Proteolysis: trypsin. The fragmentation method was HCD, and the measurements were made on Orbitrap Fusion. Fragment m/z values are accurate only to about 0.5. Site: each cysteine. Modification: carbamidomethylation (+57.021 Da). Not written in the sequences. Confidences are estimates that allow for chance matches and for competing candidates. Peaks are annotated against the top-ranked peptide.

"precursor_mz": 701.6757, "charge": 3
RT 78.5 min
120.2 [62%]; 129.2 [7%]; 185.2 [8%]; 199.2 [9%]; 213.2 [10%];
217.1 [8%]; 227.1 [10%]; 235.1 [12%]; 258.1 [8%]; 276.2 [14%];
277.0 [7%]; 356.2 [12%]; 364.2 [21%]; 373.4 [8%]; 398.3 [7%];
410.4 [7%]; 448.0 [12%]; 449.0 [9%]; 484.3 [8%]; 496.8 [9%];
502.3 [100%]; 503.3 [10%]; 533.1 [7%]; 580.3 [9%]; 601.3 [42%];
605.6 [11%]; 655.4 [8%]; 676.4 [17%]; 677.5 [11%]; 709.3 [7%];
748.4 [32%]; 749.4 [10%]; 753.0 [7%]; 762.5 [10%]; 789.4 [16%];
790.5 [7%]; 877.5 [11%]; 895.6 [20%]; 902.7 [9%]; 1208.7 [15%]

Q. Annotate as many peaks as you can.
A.
120.2	immonium F
129.2	y1-H2O
199.2	a2
227.1	b2
258.1	y2-H2O
276.2	y2
364.2	b3
484.3	y4-H2O
496.8	b9^2+
502.3	y4
503.3	y4 isotope
601.3	y5
748.4	y6
749.4	y6 isotope
762.5	b7
877.5	b8
895.6	y7
1208.7	b11

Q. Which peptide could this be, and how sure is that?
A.
* ILHPLGMDDTDFFVPEEK | 99%

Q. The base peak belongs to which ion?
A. At m/z 502.3 the ion is y4, which denotes the last 4 residues (PEEK), charge 1+.

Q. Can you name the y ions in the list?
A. y2, y4, y5, y6 and y7.

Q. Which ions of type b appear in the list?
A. b2, b3, b7, b8, b9 and b11.